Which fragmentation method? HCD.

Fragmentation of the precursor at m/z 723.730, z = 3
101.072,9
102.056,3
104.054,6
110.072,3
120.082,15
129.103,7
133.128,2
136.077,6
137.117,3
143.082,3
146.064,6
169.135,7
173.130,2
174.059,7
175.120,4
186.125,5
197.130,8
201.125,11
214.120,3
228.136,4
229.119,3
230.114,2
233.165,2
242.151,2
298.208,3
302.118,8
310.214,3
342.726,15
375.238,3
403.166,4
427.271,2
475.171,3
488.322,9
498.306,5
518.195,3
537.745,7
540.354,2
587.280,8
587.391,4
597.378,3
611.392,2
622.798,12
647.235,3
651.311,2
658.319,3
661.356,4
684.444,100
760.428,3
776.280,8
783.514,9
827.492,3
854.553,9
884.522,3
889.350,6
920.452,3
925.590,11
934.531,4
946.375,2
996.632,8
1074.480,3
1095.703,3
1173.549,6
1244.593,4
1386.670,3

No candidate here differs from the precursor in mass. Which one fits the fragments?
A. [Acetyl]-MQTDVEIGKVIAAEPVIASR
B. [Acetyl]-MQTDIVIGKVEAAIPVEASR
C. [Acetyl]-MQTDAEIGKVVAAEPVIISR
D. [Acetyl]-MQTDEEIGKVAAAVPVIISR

D

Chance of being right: 0.99
Interpreted peaks: {"imm(Q)": 101.072, "imm(E)": 102.056, "imm(M)": 104.054, "internal AA": 143.082, "a1": 146.064, "internal VP-CO": 169.135, "internal IS-CO": 173.130, "b1": 174.059, "y1": 175.120, "internal GK": 186.125, "internal VP": 197.130, "internal IS": 201.125, "internal AAA": 214.120, "internal QT": 230.114, "internal VAA": 242.151, "b2": 302.118, "internal PVI": 310.214, "y6 2+": 342.726, "y3": 375.238, "b3": 403.166, "internal TDEE": 475.171, "y4": 488.322, "b4": 518.195, "b9 2+": 537.745, "b10 2+": 587.280, "y5": 587.391, "b11 2+": 622.798, "b5": 647.235, "b12 2+": 658.319, "y6": 684.444, "b6": 776.280, "y7": 783.514, "y8": 854.553, "y9": 925.590, "y18 2+": 934.531, "y10": 996.632, "b9": 1074.480, "y11": 1095.703, "b10": 1173.549, "b11": 1244.593, "b13": 1386.670}